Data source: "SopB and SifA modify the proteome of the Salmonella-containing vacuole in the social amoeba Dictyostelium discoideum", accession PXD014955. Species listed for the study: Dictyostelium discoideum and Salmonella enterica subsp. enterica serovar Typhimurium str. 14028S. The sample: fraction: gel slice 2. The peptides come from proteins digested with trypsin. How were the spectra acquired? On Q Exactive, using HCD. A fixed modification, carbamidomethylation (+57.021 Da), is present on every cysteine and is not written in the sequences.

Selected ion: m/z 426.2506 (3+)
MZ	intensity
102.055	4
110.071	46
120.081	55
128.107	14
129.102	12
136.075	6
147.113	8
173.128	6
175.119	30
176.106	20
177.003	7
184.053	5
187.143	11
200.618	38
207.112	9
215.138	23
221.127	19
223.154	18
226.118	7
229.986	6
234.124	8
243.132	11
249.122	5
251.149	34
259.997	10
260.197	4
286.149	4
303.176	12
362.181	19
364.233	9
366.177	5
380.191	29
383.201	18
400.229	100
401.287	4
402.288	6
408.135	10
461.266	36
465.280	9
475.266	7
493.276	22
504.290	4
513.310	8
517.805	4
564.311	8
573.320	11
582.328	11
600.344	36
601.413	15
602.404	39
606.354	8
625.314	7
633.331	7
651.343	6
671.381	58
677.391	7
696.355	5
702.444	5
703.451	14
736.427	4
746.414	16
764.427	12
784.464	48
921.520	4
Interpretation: IELHLASLPQR, 0.99
Chemical formula: C57H97N17O16
Monoisotopic mass: 1275.7299 Da
Error: +0.0 ppm
Share of listed intensity explained: 67%
Backbone bonds with an ion: 10 of 10
Taxon: Dictyostelium discoideum
Stretches of unproven order: none
Assignments:
400.229  y3
671.381  y6
784.464  y7
110.071  Imm-H
200.618  y3++
600.344  y5
461.266  y8++
251.149  int. LH
175.119  y1
380.191  int. ELH
215.138  a2
493.276  b4
362.181  int. ELH-H2O
383.201  y3-NH3
223.154  int. LH-CO
746.414  b7-H2O
764.427  b7
303.176  y2
573.320  y10-H2O++
582.328  y10++
243.132  b2
364.233  int. LHL
465.280  a4
513.310  y4
606.354  b5
226.118  int. PQ
475.266  b4-H2O
677.391  b6
921.520  y8
286.149  y2-NH3
517.805  y9++
102.055  Imm-E
736.427  a7